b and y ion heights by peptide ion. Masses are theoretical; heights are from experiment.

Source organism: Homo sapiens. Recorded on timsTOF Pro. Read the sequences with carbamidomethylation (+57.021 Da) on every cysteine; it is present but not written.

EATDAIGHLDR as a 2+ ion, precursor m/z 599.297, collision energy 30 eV
597.310 = 100 <y5+>; 781.432 = 40 <y7+>; 403.230 = 39 <y3+>; 710.394 = 32 <y6+>; 896.458 = 32 <y8+>; 997.506 = 27 <y9+>; 540.289 = 26 <y4+>; 488.199 = 24 <b5+>
795.363 = 18 <b8+>; 290.146 = 15 <y2+>; 1023.474 = 14 <b10+>; 417.162 = 13 <b4+>; 601.283 = 12 <b6+>; 908.447 = 9 <b9+>; 201.087 = 9 <b2+>; 658.304 = 9 <b7+>
302.135 = 8 <b3+>; 1068.543 = 8 <y10+>

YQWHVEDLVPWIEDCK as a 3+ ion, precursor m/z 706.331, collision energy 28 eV
474.218 = 100 <y7++>; 714.336 = 59 <b5+>; 422.170 = 42 <y3+>; 1071.489 = 40 <b8+>; 523.752 = 37 <y8++>; 536.248 = 36 <b8++>; 843.378 = 29 <b6+>; 1170.558 = 26 <b9+>
479.706 = 25 <b7++>; 850.376 = 24 <y6+>; 585.783 = 23 <b9++>; 292.129 = 19 <b2+>; 664.297 = 16 <y5+>; 913.433 = 14 <y14++>; 947.429 = 13 <y7+>; 551.213 = 12 <y4+>
307.143 = 6 <y2+>

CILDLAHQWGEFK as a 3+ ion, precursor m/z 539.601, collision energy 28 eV
672.341 = 100 <y11++>; 558.285 = 49 <y9++>; 502.233 = 45 <b4+>; 274.122 = 43 <b2+>; 294.181 = 40 <y2+>; 615.799 = 37 <y10++>; 728.883 = 37 <y12++>; 662.311 = 37 <b11++>
466.225 = 33 <y7++>; 501.743 = 33 <y8++>; 1002.479 = 31 <y8+>; 794.383 = 31 <y6+>; 666.325 = 29 <y5+>; 823.413 = 27 <b7+>; 1115.563 = 24 <y9+>; 931.442 = 23 <y7+>
480.245 = 23 <y4+>; 615.317 = 16 <b5+>

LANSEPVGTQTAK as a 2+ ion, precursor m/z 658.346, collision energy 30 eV
801.446 = 100 <y8+>; 386.203 = 68 <b4+>; 605.325 = 63 <y6+>; 299.171 = 54 <b3+>; 711.367 = 50 <b7+>; 515.246 = 37 <b5+>; 447.256 = 29 <y4+>; 1131.564 = 29 <y11+>
1017.521 = 29 <y10+>; 612.299 = 26 <b6+>; 704.394 = 22 <y7+>; 548.304 = 20 <y5+>; 930.489 = 19 <y9+>; 1202.601 = 18 <y12+>; 869.436 = 17 <b9+>

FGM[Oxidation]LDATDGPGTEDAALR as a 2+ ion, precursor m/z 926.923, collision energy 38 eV
775.394 = 100 <y7+>; 545.304 = 98 <y5+>; 832.416 = 88 <y8+>; 430.277 = 81 <y4+>; 1273.602 = 81 <y13+>; 465.217 = 80 <b4+>; 924.377 = 80 <b9+>; 1565.642 = 79 <b16+>
929.469 = 64 <y9+>; 867.355 = 60 <b8+>; 752.328 = 48 <b7+>; 1101.517 = 46 <y11+>; 651.281 = 44 <b6+>; 580.244 = 36 <b5+>

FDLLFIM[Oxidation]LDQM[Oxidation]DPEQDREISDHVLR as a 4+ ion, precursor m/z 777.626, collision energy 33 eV
748.876 = 100 <y12++>; 620.326 = 95 <y10++>; 524.330 = 84 <y4+>; 1180.036 = 73 <y19++>; 263.103 = 67 <b2+>; 636.339 = 52 <b5+>; 854.916 = 50 <y14++>; 928.434 = 47 <y15++>
797.403 = 45 <y13++>; 1049.977 = 42 <y17++>; 1106.519 = 42 <y18++>; 684.355 = 41 <y11++>; 726.389 = 41 <y6+>; 749.423 = 41 <b6+>; 489.271 = 39 <b4+>; 968.516 = 38 <y8+>
896.459 = 38 <b7+>; 992.463 = 25 <y16++>; 1252.628 = 14 <b10+>; 376.187 = 13 <b3+>; 639.357 = 13 <y5+>

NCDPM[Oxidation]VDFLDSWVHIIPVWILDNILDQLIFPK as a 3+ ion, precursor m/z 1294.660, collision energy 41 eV
1330.254 = 100 <y22++>; 244.166 = 86 <y2+>; 848.291 = 84 <b7+>; 923.400 = 74 <b15++>; 860.488 = 71 <y7+>; 390.108 = 69 <b3+>; 391.234 = 68 <y3+>; 617.402 = 57 <y5+>
1108.444 = 46 <b9+>

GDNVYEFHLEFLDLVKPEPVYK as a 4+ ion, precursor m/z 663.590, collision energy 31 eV
287.099 = 100 <b3+>; 732.393 = 75 <y6+>; 310.176 = 71 <y2+>; 724.413 = 69 <y12++>; 430.747 = 64 <y7++>; 386.167 = 53 <b4+>; 914.006 = 53 <y15++>; 635.340 = 52 <y5+>
650.879 = 52 <y11++>; 788.935 = 51 <y13++>; 480.282 = 45 <y8++>; 409.245 = 38 <y3+>; 676.301 = 33 <b11++>; 536.824 = 29 <y9++>; 506.297 = 26 <y4+>; 860.488 = 25 <y7+>
1300.751 = 25 <y11+>; 594.337 = 19 <y10++>; 1187.667 = 19 <y10+>; 845.477 = 5 <y14++>

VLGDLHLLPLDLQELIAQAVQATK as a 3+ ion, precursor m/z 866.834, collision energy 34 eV
861.519 = 100 <b8+>; 835.480 = 96 <b15++>; 593.845 = 80 <b11++>; 816.457 = 77 <y8+>; 929.541 = 62 <y9+>; 447.256 = 49 <y4+>; 745.420 = 27 <y7+>; 1299.767 = 27 <b12+>

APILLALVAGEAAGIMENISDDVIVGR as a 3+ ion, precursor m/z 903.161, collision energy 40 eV
508.349 = 100 <b5+>; 860.447 = 89 <y8+>; 331.209 = 70 <y3+>; 395.265 = 60 <b4+>; 444.293 = 50 <y4+>; 894.943 = 42 <y17++>; 692.471 = 40 <b7+>; 1048.640 = 38 <b11+>
730.874 = 36 <y13++>; 973.531 = 36 <y9+>; 1087.574 = 35 <y10+>; 282.181 = 34 <b3+>; 1216.617 = 33 <y11+>; 579.386 = 32 <b6+>; 791.539 = 32 <b8+>; 1100.568 = 28 <y22++>
658.388 = 27 <y6+>; 919.598 = 26 <b10+>; 232.140 = 25 <y2+>; 543.361 = 25 <y5+>; 1119.677 = 20 <b12+>; 1247.736 = 20 <b14+>; 1347.657 = 20 <y12+>; 862.576 = 12 <b9+>
674.332 = 11 <y12++>; 773.415 = 4 <y7+>; 1360.820 = 4 <b15+>

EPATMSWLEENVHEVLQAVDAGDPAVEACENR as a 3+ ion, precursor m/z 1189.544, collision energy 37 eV
997.470 = 100 <b17++>; 1261.579 = 93 <b23++>; 778.315 = 71 <y6+>; 1175.555 = 47 <b21++>; 1045.466 = 37 <b9+>; 1045.473 = 35 <y9+>; 1261.582 = 18 <y23++>; 578.235 = 9 <y4+>

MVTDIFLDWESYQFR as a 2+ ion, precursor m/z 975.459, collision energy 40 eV
829.384 = 100 <y6+>; 450.246 = 88 <y3+>; 820.427 = 60 <b7+>; 447.191 = 59 <b4+>; 1130.490 = 59 <y8+>; 560.275 = 50 <b5+>; 700.341 = 40 <y5+>; 1243.574 = 29 <y9+>
1121.534 = 20 <b9+>

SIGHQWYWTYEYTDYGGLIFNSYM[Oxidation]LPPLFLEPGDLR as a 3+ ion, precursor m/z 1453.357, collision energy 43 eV
557.304 = 100 <y5+>; 627.348 = 97 <y11++>; 686.347 = 68 <y6+>; 799.431 = 66 <y7+>; 1156.636 = 65 <y10+>; 1253.689 = 51 <y11+>

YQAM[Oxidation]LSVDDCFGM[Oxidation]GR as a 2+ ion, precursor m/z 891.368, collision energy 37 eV
292.129 = 100 <b2+>; 1072.419 = 80 <y9+>; 363.166 = 66 <b3+>; 710.318 = 57 <b6+>; 436.197 = 57 <y4+>; 623.286 = 57 <b5+>; 583.266 = 51 <y5+>; 510.202 = 47 <b4+>
1272.535 = 43 <y11+>; 973.350 = 40 <y8+>; 809.386 = 39 <b7+>; 743.296 = 27 <y6+>; 1159.451 = 24 <y10+>; 924.413 = 6 <b8+>